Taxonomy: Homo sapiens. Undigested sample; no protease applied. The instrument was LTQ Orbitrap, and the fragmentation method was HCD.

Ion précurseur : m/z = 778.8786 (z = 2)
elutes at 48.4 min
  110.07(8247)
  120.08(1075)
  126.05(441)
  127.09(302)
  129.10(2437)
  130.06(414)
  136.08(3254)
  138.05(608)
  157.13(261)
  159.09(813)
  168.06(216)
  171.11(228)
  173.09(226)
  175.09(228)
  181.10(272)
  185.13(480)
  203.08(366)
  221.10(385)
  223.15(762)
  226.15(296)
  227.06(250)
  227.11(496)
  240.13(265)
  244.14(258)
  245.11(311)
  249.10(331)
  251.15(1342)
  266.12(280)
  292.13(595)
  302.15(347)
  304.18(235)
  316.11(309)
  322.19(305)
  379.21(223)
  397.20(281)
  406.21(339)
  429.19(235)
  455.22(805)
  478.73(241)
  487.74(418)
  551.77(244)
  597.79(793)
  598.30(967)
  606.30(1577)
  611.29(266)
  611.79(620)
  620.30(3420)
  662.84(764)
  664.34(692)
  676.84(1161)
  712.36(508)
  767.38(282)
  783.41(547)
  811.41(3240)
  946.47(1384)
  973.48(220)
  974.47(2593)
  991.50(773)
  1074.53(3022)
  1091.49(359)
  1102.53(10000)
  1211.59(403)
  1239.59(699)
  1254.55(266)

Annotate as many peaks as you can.
immonium H = 110.07, immonium F = 120.08, immonium Y = 136.08, int(LA-CO) = 157.13, int(AT) = 173.09, int(LA) = 185.13, int(HL-CO) = 223.15, b2-NH3 = 227.11, b2 = 244.14, int(HL) = 251.15, int(QH) = 266.12, int(YQ) = 292.13, int(RF) = 304.18, int(HLA) = 322.19, int(QHL) = 379.21, b7-H2O++ = 397.20, b7++ = 406.21, int(YQH) = 429.19, y4 = 455.22, b8-H2O++ = 478.73, b8++ = 487.74, b9++ = 551.77, b10-H2O++ = 611.29, b10-NH3++ = 611.79, b10++ = 620.30, b6 = 664.34, b11++ = 676.84, b12++ = 712.36, a7 = 783.41, b7 = 811.41, a8 = 946.47, b8 = 974.47, a9 = 1074.53, b9 = 1102.53, a10 = 1211.59, b10 = 1239.59

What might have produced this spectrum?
{"SRFATTFYQHLAD": 0.99}

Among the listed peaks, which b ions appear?
b2, b6, b7, b8, b9, b10, b11 and b12.

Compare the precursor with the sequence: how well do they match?
m/z calculated: 778.8782. Resulting error: +0.5 ppm.

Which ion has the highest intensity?
The m/z 1102.53 peak is b9, meaning the first 9 residues (SRFATTFYQ), charge 1+.

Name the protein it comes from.
Antithrombin-III (SERPINC1, P01008), residues 88 to 100.